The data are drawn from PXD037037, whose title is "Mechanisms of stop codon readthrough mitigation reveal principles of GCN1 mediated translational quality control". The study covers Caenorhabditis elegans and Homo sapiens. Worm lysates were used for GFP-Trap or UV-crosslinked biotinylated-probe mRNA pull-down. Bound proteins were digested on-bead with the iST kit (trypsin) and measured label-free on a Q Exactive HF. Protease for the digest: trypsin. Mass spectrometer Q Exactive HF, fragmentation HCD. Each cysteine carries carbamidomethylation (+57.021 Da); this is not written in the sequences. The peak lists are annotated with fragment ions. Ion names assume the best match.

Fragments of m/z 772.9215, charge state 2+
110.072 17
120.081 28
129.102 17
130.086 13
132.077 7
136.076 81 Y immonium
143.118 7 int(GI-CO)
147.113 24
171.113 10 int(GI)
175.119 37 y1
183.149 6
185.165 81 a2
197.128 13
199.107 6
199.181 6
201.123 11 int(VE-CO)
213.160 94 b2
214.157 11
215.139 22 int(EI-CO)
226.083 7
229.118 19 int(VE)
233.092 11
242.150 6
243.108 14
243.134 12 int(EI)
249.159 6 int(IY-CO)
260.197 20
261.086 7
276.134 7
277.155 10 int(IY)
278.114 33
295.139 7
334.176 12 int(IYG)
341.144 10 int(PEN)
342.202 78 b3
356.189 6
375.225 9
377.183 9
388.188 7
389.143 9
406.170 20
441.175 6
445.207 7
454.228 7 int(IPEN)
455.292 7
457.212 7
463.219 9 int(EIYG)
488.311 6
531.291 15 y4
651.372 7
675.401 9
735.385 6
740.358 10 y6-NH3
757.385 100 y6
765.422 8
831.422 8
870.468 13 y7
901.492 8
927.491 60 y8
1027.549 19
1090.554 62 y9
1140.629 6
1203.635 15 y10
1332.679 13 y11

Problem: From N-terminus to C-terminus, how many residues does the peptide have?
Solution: A total of 13 residues.

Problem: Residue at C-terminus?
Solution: Arginine (R)

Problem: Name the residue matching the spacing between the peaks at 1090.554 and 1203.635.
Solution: The separation is 113.081, consistent with leucine or isoleucine (L/I) at residue mass 113.084.

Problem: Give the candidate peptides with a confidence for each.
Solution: LVEIYGIPENIER
Assignment confidence: 99%
Not ruled out: none in contention
Apparently also in the isolation window: YNQIVYNYLDIK (2+), giving y1 147.113, y2 260.197, b2 278.114, y3 375.225, b3 406.170, y4 488.311, y5 651.372, y8 1027.549, y9 1140.629